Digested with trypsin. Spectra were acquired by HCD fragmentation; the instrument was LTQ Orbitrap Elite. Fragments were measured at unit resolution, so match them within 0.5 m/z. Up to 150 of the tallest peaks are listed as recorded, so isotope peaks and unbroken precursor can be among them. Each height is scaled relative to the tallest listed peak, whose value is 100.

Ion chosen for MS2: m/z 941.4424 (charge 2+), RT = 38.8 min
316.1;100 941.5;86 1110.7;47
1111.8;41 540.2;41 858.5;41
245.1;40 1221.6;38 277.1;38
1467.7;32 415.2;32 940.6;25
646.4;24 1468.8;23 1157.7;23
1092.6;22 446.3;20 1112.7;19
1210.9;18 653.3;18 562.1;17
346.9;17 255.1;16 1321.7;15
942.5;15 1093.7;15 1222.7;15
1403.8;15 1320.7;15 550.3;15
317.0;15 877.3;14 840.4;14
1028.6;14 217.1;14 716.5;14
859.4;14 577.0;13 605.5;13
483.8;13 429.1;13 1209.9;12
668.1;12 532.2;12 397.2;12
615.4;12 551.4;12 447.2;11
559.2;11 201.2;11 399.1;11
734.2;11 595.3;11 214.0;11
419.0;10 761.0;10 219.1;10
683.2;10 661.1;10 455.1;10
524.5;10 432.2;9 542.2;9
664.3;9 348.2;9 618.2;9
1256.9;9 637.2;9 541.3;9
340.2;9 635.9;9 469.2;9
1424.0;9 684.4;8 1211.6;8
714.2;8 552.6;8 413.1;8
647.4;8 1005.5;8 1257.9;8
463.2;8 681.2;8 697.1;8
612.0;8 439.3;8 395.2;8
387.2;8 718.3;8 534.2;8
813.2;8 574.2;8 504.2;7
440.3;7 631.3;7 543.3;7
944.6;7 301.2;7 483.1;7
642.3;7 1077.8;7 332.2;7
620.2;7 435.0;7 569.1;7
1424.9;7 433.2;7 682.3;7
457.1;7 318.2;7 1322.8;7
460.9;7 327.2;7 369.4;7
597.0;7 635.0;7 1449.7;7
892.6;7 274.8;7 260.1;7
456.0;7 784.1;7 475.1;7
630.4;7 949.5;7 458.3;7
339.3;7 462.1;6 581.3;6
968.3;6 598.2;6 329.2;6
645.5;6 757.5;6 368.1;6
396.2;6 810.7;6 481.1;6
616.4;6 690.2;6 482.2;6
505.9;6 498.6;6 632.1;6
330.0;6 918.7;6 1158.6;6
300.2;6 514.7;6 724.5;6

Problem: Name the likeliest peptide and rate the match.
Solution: {"DEAVFVESM[Oxidation]PDSIVEAK": 0.99}

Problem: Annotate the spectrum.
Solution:
316.1	b3
858.5	y8
245.1	b2
1221.6	y11
1467.7	y13
415.2	b4
646.4	y6
1468.8	y13 isotope
1092.6	y10
446.3	y4
562.1	b5
1321.7	y12 isotope
1093.7	y10 isotope
1222.7	y11 isotope
1320.7	y12
877.3	b8
217.1	a2
397.2	b4-18
201.2	y2-17
661.1	y12^2
647.4	y6 isotope
1005.5	y9
387.2	a4
534.2	a5
1449.7	y13-18
329.2	y3-18

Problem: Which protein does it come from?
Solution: ABC transporter related (Ccel_2909, B8I8A3, Ruminiclostridium cellulolyticum), residues 294 to 310.

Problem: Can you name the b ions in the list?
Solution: b2, b3, b4, b5 and b8.